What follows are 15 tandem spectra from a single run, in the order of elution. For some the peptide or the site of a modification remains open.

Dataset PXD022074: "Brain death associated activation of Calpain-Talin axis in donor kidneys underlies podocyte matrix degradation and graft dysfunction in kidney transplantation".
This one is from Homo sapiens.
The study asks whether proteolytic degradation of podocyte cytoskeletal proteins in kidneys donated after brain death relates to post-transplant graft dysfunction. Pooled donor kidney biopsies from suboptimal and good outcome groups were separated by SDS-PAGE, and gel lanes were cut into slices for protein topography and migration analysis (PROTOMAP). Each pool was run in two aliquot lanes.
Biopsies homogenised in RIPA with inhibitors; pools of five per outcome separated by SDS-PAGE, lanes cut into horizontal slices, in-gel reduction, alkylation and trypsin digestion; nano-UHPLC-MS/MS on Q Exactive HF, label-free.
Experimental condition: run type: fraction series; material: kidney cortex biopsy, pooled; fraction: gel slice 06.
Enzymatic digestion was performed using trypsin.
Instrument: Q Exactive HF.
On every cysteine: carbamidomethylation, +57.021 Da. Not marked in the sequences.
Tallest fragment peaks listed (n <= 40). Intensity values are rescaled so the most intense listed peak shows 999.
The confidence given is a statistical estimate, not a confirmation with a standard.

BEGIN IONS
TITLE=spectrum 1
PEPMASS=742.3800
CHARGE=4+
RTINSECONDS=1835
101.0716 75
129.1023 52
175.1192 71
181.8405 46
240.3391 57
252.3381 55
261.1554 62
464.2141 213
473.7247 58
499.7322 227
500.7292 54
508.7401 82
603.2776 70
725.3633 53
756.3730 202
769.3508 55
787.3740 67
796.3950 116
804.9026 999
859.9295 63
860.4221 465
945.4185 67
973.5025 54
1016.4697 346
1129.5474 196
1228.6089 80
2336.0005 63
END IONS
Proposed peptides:
1. ERTESPSASALVQPPANTEEGKTHSVNK via the M+2 peak	90%
Matched intensity: 85%; Bonds covered: 8 of 27; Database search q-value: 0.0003
Labelled peaks: {"Q immonium": 101.07, "y1-H2O+": 129.10, "y2+": 261.16, "b9-H2O++": 464.21, "b10-H2O++": 499.73, "b10++": 508.74, "b5+": 603.28, "y14++": 756.37, "b7-H2O+": 769.35, "y15-NH3++": 796.40, "y15++": 804.90, "b17-NH3++": 859.93, "y16-NH3++": 860.42, "b9+": 945.42, "b10+": 1016.47, "b11+": 1129.55, "b12+": 1228.61}

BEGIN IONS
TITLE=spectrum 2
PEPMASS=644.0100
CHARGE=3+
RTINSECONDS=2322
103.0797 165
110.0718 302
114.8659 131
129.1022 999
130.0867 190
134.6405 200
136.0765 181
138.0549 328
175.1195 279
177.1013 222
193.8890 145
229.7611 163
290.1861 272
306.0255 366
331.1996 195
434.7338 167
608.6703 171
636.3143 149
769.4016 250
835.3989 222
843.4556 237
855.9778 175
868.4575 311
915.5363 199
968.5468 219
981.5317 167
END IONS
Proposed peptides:
1. GDRNVNLVLLCSEKPSK via the M+1 peak	90%
Matched intensity: 39%; Bonds covered: 5 of 16; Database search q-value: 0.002
Labelled peaks: {"y1-H2O+": 129.10, "y1-NH3+": 130.09, "y3+": 331.20, "b8++": 434.73, "b7+": 769.40, "y7+": 835.40, "b8+": 868.46, "b9+": 981.53}

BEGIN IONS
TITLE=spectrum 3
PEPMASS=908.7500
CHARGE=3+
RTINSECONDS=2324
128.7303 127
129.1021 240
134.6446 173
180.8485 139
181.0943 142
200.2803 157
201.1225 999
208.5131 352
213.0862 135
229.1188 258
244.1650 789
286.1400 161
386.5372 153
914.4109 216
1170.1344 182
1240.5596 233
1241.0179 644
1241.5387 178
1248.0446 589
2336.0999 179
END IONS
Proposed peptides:
1. DLGSEGGCLRETSEEAEDRPYQPK via the M+1 peak	60%
Labelled peaks: {"y1-H2O+": 129.10, "a2+": 201.12, "b2+": 229.12, "y2+": 244.17, "b3+": 286.14, "b22++": 1240.56, "y22++": 1248.04}

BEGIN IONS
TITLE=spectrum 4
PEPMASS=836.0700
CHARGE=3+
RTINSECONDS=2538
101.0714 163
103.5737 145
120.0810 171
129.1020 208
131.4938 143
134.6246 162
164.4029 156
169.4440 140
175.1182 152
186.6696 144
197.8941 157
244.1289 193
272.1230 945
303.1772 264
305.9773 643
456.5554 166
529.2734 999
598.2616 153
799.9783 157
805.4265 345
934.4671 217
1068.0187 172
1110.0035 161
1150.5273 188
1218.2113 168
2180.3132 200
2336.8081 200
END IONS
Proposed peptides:
1. DGVVSVNKHSGQFTDEYLPEQR via the M+1 peak	85%
Matched intensity: 55%; Bonds covered: 8 of 21; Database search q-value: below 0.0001
Labelled peaks: {"Q immonium": 101.07, "F immonium": 120.08, "y1+": 175.12, "a3+": 244.13, "b3+": 272.12, "y2+": 303.18, "y4+": 529.27, "y6+": 805.43, "y7+": 934.47, "y18++": 1068.02, "y9+": 1150.53}

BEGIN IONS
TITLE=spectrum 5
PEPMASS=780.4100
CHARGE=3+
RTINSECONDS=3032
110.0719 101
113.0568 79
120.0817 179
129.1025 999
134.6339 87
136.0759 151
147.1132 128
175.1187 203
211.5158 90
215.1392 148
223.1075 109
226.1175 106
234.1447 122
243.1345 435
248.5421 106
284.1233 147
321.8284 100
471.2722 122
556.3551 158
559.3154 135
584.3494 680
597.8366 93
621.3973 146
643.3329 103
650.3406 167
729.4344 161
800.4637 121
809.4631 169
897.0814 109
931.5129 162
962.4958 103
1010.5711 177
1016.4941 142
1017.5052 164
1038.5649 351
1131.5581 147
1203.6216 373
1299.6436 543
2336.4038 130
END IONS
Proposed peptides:
1. RSGVALPGAAGTPADSEAGLLEAAR via the M+2 peak	90%
Matched intensity: 44%; Bonds covered: 9 of 24; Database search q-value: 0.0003
Labelled peaks: {"y1+": 175.12, "int. PGA": 226.12, "int. PAD": 284.12, "b5+": 471.27, "a6+": 556.36, "y5+": 559.32, "b6+": 584.35, "y13++": 650.34, "y7+": 729.43, "y8+": 800.46, "b9+": 809.46, "a12+": 1010.57, "b12+": 1038.56, "y11+": 1131.56, "y13+": 1299.64}

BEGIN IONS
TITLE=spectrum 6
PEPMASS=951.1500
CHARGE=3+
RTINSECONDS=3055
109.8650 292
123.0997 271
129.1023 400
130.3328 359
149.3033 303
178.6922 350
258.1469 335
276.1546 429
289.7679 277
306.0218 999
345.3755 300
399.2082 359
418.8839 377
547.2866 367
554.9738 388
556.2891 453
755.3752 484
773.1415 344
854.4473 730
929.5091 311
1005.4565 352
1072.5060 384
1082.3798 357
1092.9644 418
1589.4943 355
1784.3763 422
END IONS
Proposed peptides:
1. NANRDALVKEFSVNENQLQLYQEK via the M+1 peak	25%
2. NANRDALVKEFSVN[Deamidated]ENQLQLYQEK	10%
3. NANRDALVKEFSVNEN[Deamidated]QLQLYQEK	10%
4. NANRDALVKEFSVNENQLQLYQ[Deamidated]EK	5%
Either deamidation, or the instrument picked a heavier isotope.
Labelled peaks, taking the likeliest candidate: {"y1-H2O+": 129.10, "y2-H2O+": 258.15, "y2+": 276.15, "b10-H2O++": 547.29, "b10++": 556.29, "b7+": 755.38, "b8+": 854.45}

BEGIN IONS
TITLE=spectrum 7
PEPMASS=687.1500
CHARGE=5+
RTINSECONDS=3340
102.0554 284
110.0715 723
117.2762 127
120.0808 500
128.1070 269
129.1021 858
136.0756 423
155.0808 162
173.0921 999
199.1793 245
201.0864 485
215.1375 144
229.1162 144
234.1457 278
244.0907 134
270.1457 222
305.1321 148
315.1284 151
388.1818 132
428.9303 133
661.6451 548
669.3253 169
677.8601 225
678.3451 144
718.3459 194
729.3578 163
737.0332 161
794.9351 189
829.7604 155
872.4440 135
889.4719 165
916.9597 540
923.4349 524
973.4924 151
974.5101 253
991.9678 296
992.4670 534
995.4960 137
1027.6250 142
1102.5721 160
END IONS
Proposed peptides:
1. AENFKQVEYLLIHGTADDNVHFQQSAQISK via the M+1 peak	90%
Matched intensity: 65%; Bonds covered: 9 of 29; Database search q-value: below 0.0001
Labelled peaks: {"E immonium": 102.06, "H immonium": 110.07, "F immonium": 120.08, "y1-H2O+": 129.10, "Y immonium": 136.08, "a2+": 173.09, "b2+": 201.09, "int. VE": 229.12, "y2+": 234.15, "int. EN": 244.09, "b3+": 315.13, "y18+++": 661.65, "b6+": 718.35, "y20+++": 737.03, "b15++": 872.44, "y8+": 889.47, "y17++": 923.43, "y18++": 991.97, "y18++ isotope": 992.47}

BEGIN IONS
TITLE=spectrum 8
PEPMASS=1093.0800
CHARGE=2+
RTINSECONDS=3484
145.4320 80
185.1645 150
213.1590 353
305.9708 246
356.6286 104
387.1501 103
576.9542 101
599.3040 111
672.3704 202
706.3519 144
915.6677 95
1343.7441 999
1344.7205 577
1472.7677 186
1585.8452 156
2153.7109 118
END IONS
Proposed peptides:
1. VIEEQLEPAVEKISIMAER via the M+1 peak	90%
Matched intensity: 65%; Bonds covered: 5 of 18; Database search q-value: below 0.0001
Labelled peaks: {"a2+": 185.16, "b2+": 213.16, "int. EEQ": 387.15, "b5+": 599.30, "y12++": 672.37, "y6+": 706.35, "y12+": 1343.74, "y13+": 1472.77, "y14+": 1585.85}

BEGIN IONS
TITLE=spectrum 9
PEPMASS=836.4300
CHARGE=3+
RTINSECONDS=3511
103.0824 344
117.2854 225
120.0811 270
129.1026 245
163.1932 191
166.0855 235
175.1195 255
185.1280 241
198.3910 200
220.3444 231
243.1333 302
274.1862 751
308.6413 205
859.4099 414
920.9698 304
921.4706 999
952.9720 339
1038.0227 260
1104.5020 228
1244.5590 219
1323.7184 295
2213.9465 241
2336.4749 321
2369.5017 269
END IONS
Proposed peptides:
1. IAVM[Oxidation]SFPAEGVESALKNNIEDVR via the M+2 peak	90%
Matched intensity: 41%; Bonds covered: 5 of 22; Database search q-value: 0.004
Labelled peaks: {"F immonium": 120.08, "y1+": 175.12, "b2+": 185.13, "y2+": 274.19, "y17++": 920.97, "y17++ isotope": 921.47, "y19++": 1038.02}

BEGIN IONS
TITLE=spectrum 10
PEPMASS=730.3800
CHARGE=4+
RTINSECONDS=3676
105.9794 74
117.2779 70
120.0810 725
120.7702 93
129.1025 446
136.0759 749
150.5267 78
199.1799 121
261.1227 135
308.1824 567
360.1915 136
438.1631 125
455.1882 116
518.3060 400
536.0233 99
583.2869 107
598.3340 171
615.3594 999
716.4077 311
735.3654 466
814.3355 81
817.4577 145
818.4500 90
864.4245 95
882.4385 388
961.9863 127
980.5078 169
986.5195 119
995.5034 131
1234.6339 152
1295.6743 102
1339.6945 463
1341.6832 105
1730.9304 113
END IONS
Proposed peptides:
1. DKSGAYLFLPDGN[Deamidated]AKPYVYTTPPFVR via the M+1 peak	65%
2. DKSGAYLFLPDGNAKPYVYTTPPFVR via the M+2 peak	25%
Either deamidation, or the instrument picked a heavier isotope.
Labelled peaks, taking the likeliest candidate: {"F immonium": 120.08, "Y immonium": 136.08, "int. PY": 261.12, "y5++": 308.18, "int. PYV": 360.19, "y4+": 518.31, "y5-NH3+": 598.33, "y5+": 615.36, "y6+": 716.41, "b7+": 735.37, "y7+": 817.46, "b8-H2O+": 864.42, "b8+": 882.44, "y17++": 961.99, "y8+": 980.51, "b9+": 995.50, "y11+": 1339.69}

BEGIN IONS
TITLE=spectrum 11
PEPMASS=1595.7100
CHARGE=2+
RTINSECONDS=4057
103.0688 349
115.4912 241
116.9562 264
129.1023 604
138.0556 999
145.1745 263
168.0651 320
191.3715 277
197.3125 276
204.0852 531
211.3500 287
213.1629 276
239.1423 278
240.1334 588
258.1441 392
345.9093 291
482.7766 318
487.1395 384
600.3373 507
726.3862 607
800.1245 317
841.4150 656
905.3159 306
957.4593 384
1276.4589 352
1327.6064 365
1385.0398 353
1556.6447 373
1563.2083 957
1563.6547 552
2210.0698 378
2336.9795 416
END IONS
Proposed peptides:
1. GSLVKDSQYEM[Oxidation]DSEFEGELADDLAGFYR via the M+3 peak	55%
Labelled peaks: {"b3-H2O+": 240.13, "b3+": 258.14, "b6+": 600.34, "y6+": 726.39, "y7+": 841.42}

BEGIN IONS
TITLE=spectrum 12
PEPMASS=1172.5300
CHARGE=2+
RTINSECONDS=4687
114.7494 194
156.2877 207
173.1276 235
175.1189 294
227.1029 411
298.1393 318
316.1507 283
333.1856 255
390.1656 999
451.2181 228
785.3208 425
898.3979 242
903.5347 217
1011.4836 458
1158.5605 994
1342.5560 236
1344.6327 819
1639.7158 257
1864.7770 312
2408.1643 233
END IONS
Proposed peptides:
1. LSDYPEYMWFLLYCEGTR via the M+1 peak	90%
Matched intensity: 75%; Bonds covered: 8 of 17; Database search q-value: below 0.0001
Labelled peaks: {"a2+": 173.13, "y1+": 175.12, "int. PE": 227.10, "b3-H2O+": 298.14, "b3+": 316.15, "y3+": 333.19, "int. YPE": 390.17, "y6+": 785.32, "y7+": 898.40, "y8+": 1011.48, "y9+": 1158.56, "y10+": 1344.63}

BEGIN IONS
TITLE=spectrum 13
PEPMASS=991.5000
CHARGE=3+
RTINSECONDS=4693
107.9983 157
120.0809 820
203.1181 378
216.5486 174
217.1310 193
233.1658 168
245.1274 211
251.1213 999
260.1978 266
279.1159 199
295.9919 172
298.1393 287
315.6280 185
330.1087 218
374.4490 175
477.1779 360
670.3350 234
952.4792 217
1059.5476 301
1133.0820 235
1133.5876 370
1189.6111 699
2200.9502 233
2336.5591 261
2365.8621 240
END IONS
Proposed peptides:
1. FMDTVIFTLYNYASNQREEYLLLK via the M+1 peak	90%
Matched intensity: 49%; Bonds covered: 5 of 23; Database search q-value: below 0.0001
Labelled peaks: {"F immonium": 120.08, "a2+": 251.12, "y2+": 260.20, "b2+": 279.12, "b4-H2O+": 477.18, "y15++": 952.48, "y17++": 1059.55, "y18++": 1133.08, "y18++ isotope": 1133.59}

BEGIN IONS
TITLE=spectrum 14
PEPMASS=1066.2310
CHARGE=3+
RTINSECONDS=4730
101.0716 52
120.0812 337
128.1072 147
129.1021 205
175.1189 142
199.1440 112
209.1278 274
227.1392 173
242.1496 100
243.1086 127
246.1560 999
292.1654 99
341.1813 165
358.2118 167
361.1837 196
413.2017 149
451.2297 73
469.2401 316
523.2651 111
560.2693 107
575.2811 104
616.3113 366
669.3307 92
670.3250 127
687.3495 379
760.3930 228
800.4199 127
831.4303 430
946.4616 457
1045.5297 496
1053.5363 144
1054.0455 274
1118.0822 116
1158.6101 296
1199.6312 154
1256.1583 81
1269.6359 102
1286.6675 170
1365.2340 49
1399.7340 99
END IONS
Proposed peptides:
1. [Acetyl]-LANQFAIYKPVTDFFLQLVDAGKVDDAR	90%
Matched intensity: 91%; Bonds covered: 18 of 27; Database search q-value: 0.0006
Labelled peaks: {"Q immonium": 101.07, "F immonium": 120.08, "a1+": 128.11, "y1+": 175.12, "a2+": 199.14, "b2-H2O+": 209.13, "b2+": 227.14, "int. LQ": 242.15, "int. NQ": 243.11, "y2+": 246.16, "int. YK": 292.17, "b3+": 341.18, "y3+": 361.18, "int. PVTD": 413.20, "b4-H2O+": 451.23, "b4+": 469.24, "y10++": 523.27, "int. PVTDF": 560.27, "y5+": 575.28, "b5+": 616.31, "b6-H2O+": 669.33, "b6-NH3+": 670.33, "b6+": 687.35, "y7+": 760.39, "b7+": 800.42, "y8+": 831.43, "y9+": 946.46, "y10+": 1045.53, "y19++": 1053.54, "y19++ isotope": 1054.05, "y11+": 1158.61, "y12-NH3+": 1269.64, "y12+": 1286.67, "y13+": 1399.73}

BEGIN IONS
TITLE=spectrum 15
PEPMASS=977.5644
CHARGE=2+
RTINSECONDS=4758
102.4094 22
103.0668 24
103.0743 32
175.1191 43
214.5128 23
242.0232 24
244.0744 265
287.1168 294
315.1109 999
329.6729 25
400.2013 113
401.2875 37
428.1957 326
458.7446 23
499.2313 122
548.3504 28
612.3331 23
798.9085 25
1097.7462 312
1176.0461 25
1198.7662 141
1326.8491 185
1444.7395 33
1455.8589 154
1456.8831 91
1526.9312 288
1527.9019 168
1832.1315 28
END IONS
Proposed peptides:
1. [Delta:H(2)C(2)]-CGAIAEQTPILLLFLLR	90%
Matched intensity: 78%; Bonds covered: 9 of 16; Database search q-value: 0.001
Labelled peaks: {"y1+": 175.12, "b2+": 244.07, "a3+": 287.12, "b3+": 315.11, "a4+": 400.20, "y3+": 401.29, "b4+": 428.20, "b5+": 499.23, "y4+": 548.35, "y9+": 1097.75, "y11+": 1326.85, "y13+": 1526.93}